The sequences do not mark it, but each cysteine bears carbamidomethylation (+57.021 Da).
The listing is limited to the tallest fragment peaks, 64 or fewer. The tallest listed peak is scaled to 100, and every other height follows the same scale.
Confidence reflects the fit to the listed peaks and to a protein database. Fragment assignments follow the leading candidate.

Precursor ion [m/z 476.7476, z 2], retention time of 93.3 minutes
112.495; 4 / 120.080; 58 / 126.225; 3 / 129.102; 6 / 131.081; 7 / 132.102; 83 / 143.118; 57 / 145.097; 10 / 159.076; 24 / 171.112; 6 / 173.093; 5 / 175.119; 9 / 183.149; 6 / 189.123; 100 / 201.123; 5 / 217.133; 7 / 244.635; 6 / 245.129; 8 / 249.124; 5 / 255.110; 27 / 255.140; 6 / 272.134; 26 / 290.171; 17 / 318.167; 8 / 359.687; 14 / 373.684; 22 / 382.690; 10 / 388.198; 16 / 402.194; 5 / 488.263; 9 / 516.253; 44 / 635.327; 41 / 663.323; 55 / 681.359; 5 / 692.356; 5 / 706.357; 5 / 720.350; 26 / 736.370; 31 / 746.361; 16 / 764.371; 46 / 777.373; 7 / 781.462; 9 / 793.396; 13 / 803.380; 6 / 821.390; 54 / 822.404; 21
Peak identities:
132.102: y1
189.123: y2
290.171: y3
681.359: y6
272.134: b2
516.253: b4
663.323: b5
764.371: b6
382.690: b6(2+)
821.390: b7
171.112: y2-18
255.110: b2-17
746.361: b6-18
373.684: b6-18(2+)
803.380: b7-18
402.194: b7-18(2+)
488.263: a4
635.327: a5
736.370: a6
793.396: a7
131.081: int TG-28
159.076: int TG
217.133: int PF-28
245.129: int PF
249.124: int FT
120.080: imm. F
Best hit: DRPFFTGL - firm
Formula: C45H65N11O12; Calculated monoisotopic mass: 951.4814 Da; Mass error: -0.8 ppm; Bonds covered: 5 of 7; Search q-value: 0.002; Measured neutral mass: 951.481 Da; Termini: one end was not made by the enzyme; Order not shown by the fragments: D1-R2, P3-F4

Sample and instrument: In terms of species, the sample is from Cricetulus griseus. Sample details: strain: CHO-K1 (monoclonal antibody producing); material: cells; medium: SFM-II; treatment: temperature shift to 31 °C. Digestion was done with trypsin. Setup: Orbitrap Eclipse, HCD.